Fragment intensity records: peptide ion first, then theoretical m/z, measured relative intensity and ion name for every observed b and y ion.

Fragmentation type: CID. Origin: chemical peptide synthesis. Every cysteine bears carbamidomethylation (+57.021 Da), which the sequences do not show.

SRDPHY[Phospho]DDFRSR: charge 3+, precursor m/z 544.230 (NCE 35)
175.119=20 y(1)
209.630=20 y(3)++
244.140=60 b(2)
262.151=40 y(2)
283.164=560 y(4)++
340.677=140 y(5)++
359.167=680 b(3)
398.191=50 y(6)++
418.252=20 y(3)
456.220=30 b(4)
476.171=60 b(7)++
519.706=70 y(7)++
533.685=40 b(8)++
565.320=40 y(4)
588.235=200 y(8)++
593.279=60 b(5)
607.219=20 b(9)++
636.761=1000 y(9)++
680.347=20 y(5)
685.270=50 b(10)++
694.275=30 y(10)++
728.786=20 b(11)++
772.326=10 y(11)++
795.374=20 y(6)
836.309=10 b(6)
951.336=50 b(7)
1038.404=40 y(7)
1066.363=140 b(8)

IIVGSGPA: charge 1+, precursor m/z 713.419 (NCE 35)
227.175=40 b(2)
244.129=80 y(3)
326.244=30 b(3)
331.161=80 y(4)
383.265=50 b(4)
388.183=440 y(5)
470.297=190 b(5)
487.251=1000 y(6)
527.319=970 b(6)
600.335=80 y(7)
624.372=110 b(7)

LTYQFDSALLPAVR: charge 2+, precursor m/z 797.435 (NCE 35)
442.277=1000 y(4)
506.261=30 b(4)
555.361=390 y(5)
608.838=20 y(11)++
653.329=40 b(5)
668.445=220 y(6)
690.370=110 y(12)++
739.482=90 y(7)
740.893=30 y(13)++
768.356=60 b(6)
826.515=120 y(8)
855.388=20 b(7)
926.425=90 b(8)
941.541=200 y(9)
1039.510=200 b(9)
1088.610=200 y(10)
1152.594=420 b(10)
1216.668=50 y(11)
1379.732=10 y(12)
1419.752=20 b(13)

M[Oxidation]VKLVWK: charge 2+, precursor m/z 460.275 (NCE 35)
147.113=304 y(1)
247.111=130 b(2)
273.176=43 y(4)++
333.192=696 y(2)
337.223=130 y(5)++
375.206=87 b(3)
386.758=87 y(6)++
432.261=348 y(3)
488.290=217 b(4)
545.345=870 y(4)
587.359=870 b(5)
673.440=913 y(5)
772.508=130 y(6)
773.438=1000 b(6)

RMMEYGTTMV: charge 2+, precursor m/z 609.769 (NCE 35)
249.127=267 y(2)
350.174=133 y(3)
419.189=67 b(3)
435.186=33 b(7)++
451.222=67 y(4)
485.710=233 b(8)++
508.244=133 y(5)
548.232=267 b(4)
551.230=1000 b(9)++
671.307=200 y(6)
711.295=233 b(5)
768.317=100 b(6)
800.349=67 y(7)
869.364=400 b(7)
970.412=1000 b(8)
1101.453=267 b(9)

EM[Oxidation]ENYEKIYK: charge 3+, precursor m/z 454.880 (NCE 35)
147.113=110 y(1)
212.134=20 y(3)++
276.181=40 y(4)++
277.085=60 b(2)
310.176=1000 y(2)
340.703=100 y(5)++
406.128=60 b(3)
422.234=220 y(6)++
423.260=670 y(3)
470.689=60 b(7)++
479.256=690 y(7)++
520.171=40 b(4)
527.232=70 b(8)++
543.777=330 y(8)++
551.355=390 y(4)
608.763=90 b(9)++
617.295=70 y(9)++
680.398=350 y(5)
683.234=120 b(5)
940.372=10 b(7)

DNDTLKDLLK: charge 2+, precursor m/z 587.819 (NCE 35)
260.197=160 y(2)
365.247=10 y(6)++
373.281=150 y(3)
401.682=20 b(7)++
415.771=40 y(7)++
446.152=40 b(4)
458.225=60 b(8)++
473.284=1000 y(8)++
488.308=560 y(4)
514.767=20 b(9)++
530.306=810 y(9)++
559.236=450 b(5)
616.403=30 y(5)
687.331=190 b(6)
729.487=40 y(6)
802.358=120 b(7)
830.535=20 y(7)
915.442=170 b(8)
945.562=50 y(8)
1028.526=400 b(9)

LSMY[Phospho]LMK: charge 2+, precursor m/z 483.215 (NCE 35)
147.113=70 y(1)
201.123=370 b(2)
278.153=70 y(2)
317.637=20 y(4)++
332.164=10 b(3)
383.157=180 y(5)++
391.237=130 y(3)
426.673=140 y(6)++
575.194=90 b(4)
634.267=270 y(4)
688.278=60 b(5)
765.307=1000 y(5)
819.318=170 b(6)
852.340=470 y(6)

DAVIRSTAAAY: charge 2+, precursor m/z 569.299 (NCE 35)
182.081=190 y(1)
187.071=20 b(2)
253.118=180 y(2)
286.140=80 b(3)
324.155=60 y(3)
370.190=10 y(7)++
395.193=70 y(4)
399.224=50 b(4)
443.243=150 b(9)++
476.267=90 y(9)++
478.762=1000 b(10)++
496.240=20 y(5)
511.785=20 y(10)++
555.325=70 b(5)
583.272=30 y(6)
642.357=20 b(6)
739.373=120 y(7)
743.405=130 b(7)
814.442=200 b(8)
852.457=220 y(8)
885.479=390 b(9)
951.526=20 y(9)
956.516=660 b(10)

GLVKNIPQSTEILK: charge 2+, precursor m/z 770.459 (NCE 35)
260.197=30 y(2)
270.181=140 b(3)
373.281=50 y(3)
398.276=530 b(4)
409.735=20 y(7)++
425.761=20 b(8)++
458.261=20 y(8)++
469.277=840 b(9)++
502.324=70 y(4)
512.319=30 b(5)
514.803=40 y(9)++
519.801=30 b(10)++
571.824=40 y(10)++
584.322=60 b(11)++
603.371=40 y(5)
625.403=40 b(6)
635.872=620 y(11)++
640.864=130 b(12)++
685.406=1000 y(12)++
690.403=60 y(6)
697.406=60 b(13)++
722.456=150 b(7)
741.948=550 y(13)++
818.462=210 y(7)
850.515=10 b(8)
915.515=220 y(8)
937.547=20 b(9)
1028.599=20 y(9)
1038.594=40 b(10)
1167.637=30 b(11)
1270.737=440 y(11)
1280.721=70 b(12)
1369.805=20 y(12)
1393.805=180 b(13)

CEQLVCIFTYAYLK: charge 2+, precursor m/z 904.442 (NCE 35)
290.081=30 b(2)
418.139=150 b(3)
423.260=70 y(3)
494.297=90 y(4)
531.223=180 b(4)
630.292=230 b(5)
657.361=80 y(5)
758.408=120 y(6)
759.905=80 y(12)++
790.322=60 b(6)
1018.561=140 y(8)
1050.475=70 b(8)
1151.522=30 b(9)
1178.591=1000 y(9)
1277.660=360 y(10)
1314.586=30 b(10)
1385.623=60 b(11)
1390.744=120 y(11)
1518.802=70 y(12)
1548.686=30 b(12)
1661.770=20 b(13)